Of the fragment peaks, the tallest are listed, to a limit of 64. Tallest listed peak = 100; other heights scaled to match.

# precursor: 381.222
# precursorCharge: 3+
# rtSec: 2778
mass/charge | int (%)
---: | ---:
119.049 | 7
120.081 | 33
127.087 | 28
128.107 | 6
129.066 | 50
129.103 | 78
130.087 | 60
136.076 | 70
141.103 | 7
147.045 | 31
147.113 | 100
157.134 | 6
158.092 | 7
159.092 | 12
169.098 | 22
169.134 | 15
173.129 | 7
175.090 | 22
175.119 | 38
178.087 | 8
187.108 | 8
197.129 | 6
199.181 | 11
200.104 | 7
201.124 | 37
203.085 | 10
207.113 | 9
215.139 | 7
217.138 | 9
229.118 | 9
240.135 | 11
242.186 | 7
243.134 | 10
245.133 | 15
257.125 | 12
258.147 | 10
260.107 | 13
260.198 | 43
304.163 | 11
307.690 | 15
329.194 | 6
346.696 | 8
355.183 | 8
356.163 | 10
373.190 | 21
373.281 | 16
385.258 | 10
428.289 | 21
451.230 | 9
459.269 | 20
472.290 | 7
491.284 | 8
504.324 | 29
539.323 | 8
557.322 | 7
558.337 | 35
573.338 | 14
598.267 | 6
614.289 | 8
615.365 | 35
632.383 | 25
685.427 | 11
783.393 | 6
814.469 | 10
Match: VDLEKEPAIK
Assignment confidence: 99%
Modified residues: none; Calculated mass: 1140.6390 Da; Cleavages seen: 5 of 9; Residues whose order the peaks leave open: V1-L3, K5-E6, P7-A8
Peak annotations: 129.103 [y1-H2O] | 130.087 [y1-NH3] | 147.113 [y1] | 187.108 [a2] | 242.186 [y2-H2O] | 260.198 [y2] | 428.289 [y4] | 539.323 [y5-H2O] | 685.427 [y6] | 814.469 [y7]

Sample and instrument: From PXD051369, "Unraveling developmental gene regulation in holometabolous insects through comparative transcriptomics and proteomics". Sample: Bombyx mori. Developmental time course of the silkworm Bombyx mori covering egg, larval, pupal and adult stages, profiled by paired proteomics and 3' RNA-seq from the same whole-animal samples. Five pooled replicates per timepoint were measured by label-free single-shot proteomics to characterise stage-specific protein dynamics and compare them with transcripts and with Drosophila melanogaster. Sample details: material: whole animal; time: pupa, day 3 post-pupation; stage: pupa. Protease for the digest: trypsin. For these measurements the instrument was Orbitrap Exploris 480 and fragmentation was done by HCD.